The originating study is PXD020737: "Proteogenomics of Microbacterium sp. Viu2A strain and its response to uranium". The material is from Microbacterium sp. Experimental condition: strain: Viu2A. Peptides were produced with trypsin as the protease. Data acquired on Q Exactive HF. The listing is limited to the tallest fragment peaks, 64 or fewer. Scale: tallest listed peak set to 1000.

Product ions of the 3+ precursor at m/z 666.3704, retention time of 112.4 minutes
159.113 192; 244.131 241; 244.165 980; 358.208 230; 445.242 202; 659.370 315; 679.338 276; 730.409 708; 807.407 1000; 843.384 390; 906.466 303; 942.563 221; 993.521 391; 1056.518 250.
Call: SGVAADQVDLVIVATISNPK
How sure: probable, 90%
Modifications: none
Formula: C87H149N23O30
Share of listed intensity explained: 58%
Residues whose order the peaks leave open: S1-V3, A4-D9, L10-V11, I12-V13, T15-I16, P19-K20
Annotation:
244.131	b3
244.165	y2
358.208	y3
445.242	y4
659.370	y6
730.409	y7
843.384	b9
942.563	y9